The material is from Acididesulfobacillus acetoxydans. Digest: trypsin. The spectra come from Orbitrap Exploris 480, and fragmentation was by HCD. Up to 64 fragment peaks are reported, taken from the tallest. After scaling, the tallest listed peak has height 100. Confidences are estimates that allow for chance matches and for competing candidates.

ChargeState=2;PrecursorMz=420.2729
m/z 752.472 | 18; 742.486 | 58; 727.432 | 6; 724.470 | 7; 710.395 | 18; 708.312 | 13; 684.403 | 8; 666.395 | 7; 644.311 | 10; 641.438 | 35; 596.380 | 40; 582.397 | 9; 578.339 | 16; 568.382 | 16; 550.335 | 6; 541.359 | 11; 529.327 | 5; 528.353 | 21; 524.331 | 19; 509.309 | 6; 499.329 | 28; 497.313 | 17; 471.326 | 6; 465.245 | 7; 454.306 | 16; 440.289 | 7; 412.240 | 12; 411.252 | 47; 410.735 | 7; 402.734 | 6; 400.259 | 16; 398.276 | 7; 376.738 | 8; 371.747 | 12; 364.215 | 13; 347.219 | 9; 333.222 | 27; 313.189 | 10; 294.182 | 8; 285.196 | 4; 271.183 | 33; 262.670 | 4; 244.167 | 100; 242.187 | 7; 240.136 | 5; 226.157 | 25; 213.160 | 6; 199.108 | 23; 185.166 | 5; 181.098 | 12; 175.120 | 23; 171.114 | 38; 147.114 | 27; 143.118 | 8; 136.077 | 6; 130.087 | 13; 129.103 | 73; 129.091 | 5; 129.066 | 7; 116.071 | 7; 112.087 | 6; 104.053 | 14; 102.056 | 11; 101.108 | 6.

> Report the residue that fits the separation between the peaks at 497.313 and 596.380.
The residue mass of valine (V) is 99.068, which matches the gap of 99.067.

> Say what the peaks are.
m/z 147.114: y1
m/z 244.167: y2
m/z 400.259: y4
m/z 528.353: y5
m/z 641.438: y6
m/z 742.486: y7
m/z 371.747: y7^2
m/z 199.108: b2
m/z 440.289: b4
m/z 497.313: b5
m/z 596.380: b6
m/z 347.219: b7^2
m/z 129.103: y1-H2O
m/z 130.087: y1-NH3
m/z 226.157: y2-H2O
m/z 724.470: y7-H2O
m/z 181.098: b2-H2O
m/z 294.182: b3-H2O
m/z 171.114: a2
m/z 568.382: a6
m/z 242.187: int. LK
m/z 285.196: int. KGV
m/z 398.276: int. LKGV
m/z 101.108: immonium K

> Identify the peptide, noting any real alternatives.
#1 PTLKGVPK (prob. 99%)

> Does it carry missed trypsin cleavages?
The enzyme failed to cut after K4, giving a count of 1.

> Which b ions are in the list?
b2, b4, b5, b6 and b7.